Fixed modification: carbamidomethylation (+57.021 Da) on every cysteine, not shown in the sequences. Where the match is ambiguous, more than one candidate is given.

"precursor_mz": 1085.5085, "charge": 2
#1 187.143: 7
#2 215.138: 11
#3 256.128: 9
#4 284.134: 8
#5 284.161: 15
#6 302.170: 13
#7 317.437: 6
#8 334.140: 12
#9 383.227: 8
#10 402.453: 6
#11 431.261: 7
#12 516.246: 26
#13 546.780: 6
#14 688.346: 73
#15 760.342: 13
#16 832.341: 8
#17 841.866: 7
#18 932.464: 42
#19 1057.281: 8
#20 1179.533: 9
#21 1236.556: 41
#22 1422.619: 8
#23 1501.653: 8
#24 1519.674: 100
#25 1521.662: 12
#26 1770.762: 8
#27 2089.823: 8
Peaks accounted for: y(5) at 431.26 | y(7) at 688.35 | y(9) at 932.46 | y(11) at 1179.53 | y(12) at 1236.56 | y(13) at 1422.62 | y(14) at 1519.67 | y(14)^2+ at 760.34 | y(15)^2+ at 841.87 | b(2) at 215.14 | b(3) at 302.17 | y(14)-H2O at 1501.65 | b(3)-H2O at 284.16 | b(4)-H2O at 383.23 | a(2) at 187.14
Peptide call: TLSVSYPWGSCPFPCGGLGK 99%
Mods: only the fixed ones; Calculated mass: 2169.0023 Da; Error: +0.1 ppm; Explained intensity: 76%; Backbone bonds with an ion: 10 of 19; Protein match: Tsp1 domain TSP12 (Precursor),related protein (TGGT1_279420, S7UHN0); Protein positions: 754-773; Residues the ladder does not order: T1-L2, V4-S5, S10-C11, P12-F13, P14-C15, G16-K20

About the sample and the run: Taxon: Toxoplasma gondii GT1. Digested with trypsin. Acquisition was done on Q Exactive Plus.